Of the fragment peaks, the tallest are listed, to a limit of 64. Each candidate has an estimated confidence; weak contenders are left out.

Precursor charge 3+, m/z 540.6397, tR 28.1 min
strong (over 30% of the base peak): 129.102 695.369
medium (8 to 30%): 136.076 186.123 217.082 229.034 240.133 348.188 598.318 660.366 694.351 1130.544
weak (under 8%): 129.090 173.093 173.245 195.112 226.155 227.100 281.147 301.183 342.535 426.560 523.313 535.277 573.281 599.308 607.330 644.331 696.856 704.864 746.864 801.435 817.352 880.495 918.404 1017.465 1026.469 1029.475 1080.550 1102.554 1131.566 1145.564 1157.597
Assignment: KQLAVAEGKPPEAPKG (90%)
Modifications: none
Elemental formula: C72H122N20O22
Precursor mass error: -4.3 ppm
Bonds covered: 3 of 15
From protein: Methionine--tRNA ligase, cytoplasmic (MARS1, P56192)
Position in protein: 881-896
Organism: Homo sapiens
Neutral mass: 1618.897 Da
Stretches of unproven order: K1-K9, P11-A13, P14-G16
Fragment ions:
| m/z | ion |
|---|---|
| 301.183 | y3+ |
| 598.318 | y6+ |
| 695.369 | y7+ |
| 348.188 | y7++ |
| 660.366 | b13++ |
| 186.123 | y2-H2O+ |
| 240.133 | b2-NH3+ |

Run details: The origin of the sample is Homo sapiens. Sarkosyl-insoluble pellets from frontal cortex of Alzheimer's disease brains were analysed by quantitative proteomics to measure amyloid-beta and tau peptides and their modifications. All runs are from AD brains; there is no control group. The sample was digested using Lys-N. Precursors were fragmented using HCD; instrument: Orbitrap Eclipse.